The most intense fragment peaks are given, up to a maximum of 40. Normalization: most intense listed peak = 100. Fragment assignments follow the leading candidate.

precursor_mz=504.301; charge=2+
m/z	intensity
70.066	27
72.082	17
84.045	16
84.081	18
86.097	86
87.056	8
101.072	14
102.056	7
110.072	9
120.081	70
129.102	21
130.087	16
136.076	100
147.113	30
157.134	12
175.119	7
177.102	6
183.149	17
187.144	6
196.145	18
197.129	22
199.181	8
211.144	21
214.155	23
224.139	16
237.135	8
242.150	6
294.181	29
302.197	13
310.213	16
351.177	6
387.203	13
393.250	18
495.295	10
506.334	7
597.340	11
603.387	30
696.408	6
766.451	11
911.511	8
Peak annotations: immonium Y at 136.076, immonium L/I at 86.097, immonium F at 120.081, y_1+ at 147.113, y_5+ at 603.387, y_2+ at 294.181, immonium P at 70.066, a_2+ at 214.155, y_1-H2O+ at 129.102, PI internal at 211.144, immonium K-NH3 at 84.081, y_3+ at 393.250, immonium V at 72.082, PI-CO internal at 183.149, PIV internal at 310.213, immonium Q-NH3 at 84.045, b_2-H2O+ at 224.139, y_1-NH3+ at 130.087, a_1+ at 101.072, y_5++ at 302.197, b_3-H2O+ at 387.203, y_6+ at 766.451, b_5-H2O+ at 597.340, p-H2O++ at 495.295, y_4+ at 506.334, b_6-H2O+ at 696.408, b_2+ at 242.150
Best candidate: QLYPIVFK 99%
PTMs: none | Theoretical neutral mass: 1006.5852 Da | Matched intensity: 84% | Bonds covered: 6 of 7 | Order not fixed by the main ion series: Q1-L2

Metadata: Peptides were generated by digestion with trypsin. Acquired with HCD fragmentation.